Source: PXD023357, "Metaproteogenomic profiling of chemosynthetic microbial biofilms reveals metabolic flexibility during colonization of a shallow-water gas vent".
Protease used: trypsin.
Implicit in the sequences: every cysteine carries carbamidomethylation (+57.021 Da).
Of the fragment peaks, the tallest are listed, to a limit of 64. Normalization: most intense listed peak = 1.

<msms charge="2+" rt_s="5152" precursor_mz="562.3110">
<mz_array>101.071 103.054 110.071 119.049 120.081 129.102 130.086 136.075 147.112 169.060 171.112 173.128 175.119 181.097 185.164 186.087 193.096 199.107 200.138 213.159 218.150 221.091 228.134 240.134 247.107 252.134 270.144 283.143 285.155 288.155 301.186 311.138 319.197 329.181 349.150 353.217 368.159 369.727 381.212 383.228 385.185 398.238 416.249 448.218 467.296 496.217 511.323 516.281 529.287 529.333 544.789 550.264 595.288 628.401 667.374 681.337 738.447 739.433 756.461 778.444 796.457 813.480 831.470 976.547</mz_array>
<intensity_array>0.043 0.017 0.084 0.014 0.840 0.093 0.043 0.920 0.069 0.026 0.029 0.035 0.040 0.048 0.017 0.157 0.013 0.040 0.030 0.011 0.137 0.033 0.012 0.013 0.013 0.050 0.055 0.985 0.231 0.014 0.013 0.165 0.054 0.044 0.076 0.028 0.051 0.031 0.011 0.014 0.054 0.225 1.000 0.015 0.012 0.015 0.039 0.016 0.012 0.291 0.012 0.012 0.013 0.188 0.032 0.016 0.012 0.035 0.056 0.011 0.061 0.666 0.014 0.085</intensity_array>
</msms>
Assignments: [(416.249, "y4+"), (283.143, "a2+"), (136.075, "Imm-Y"), (120.081, "Imm-F"), (813.480, "y8+"), (529.333, "y5+"), (285.155, "int. GQV"), (398.238, "y4-H2O+"), (628.401, "y6+"), (311.138, "b2+"), (186.087, "int. GQ"), (218.150, "y2+"), (129.102, "y1-H2O+"), (976.547, "y9+"), (349.150, "int. YGQ"), (147.112, "y1+"), (796.457, "y8-NH3+"), (756.461, "y7+"), (270.144, "int. PTA"), (319.197, "y3+"), (368.159, "b3+"), (252.134, "int. PTA-H2O"), (181.097, "int. PT-H2O"), (130.086, "y1-NH3+"), (101.071, "Imm-Q"), (199.107, "int. PT"), (511.323, "y5-H2O+"), (739.433, "y7-NH3+"), (221.091, "int. YG"), (369.727, "y7-H2O++"), (200.138, "y2-H2O+"), (171.112, "int. PT-CO"), (185.164, "int. VL-CO"), (448.218, "int. YGQV"), (496.217, "b4+"), (383.228, "int. LPTA"), (595.288, "b5+"), (301.186, "y3-H2O+"), (193.096, "int. YG-CO"), (228.134, "int. QV"), (738.447, "y7-H2O+"), (213.159, "int. VL")]
Likeliest peptide: FYGQVLPTAK (very high)
PTMs: none | Chemical formula: C54H82N12O14 | Theoretical neutral mass: 1122.6073 Da | Precursor mass error: +0.1 ppm | Share of listed intensity explained: 93% | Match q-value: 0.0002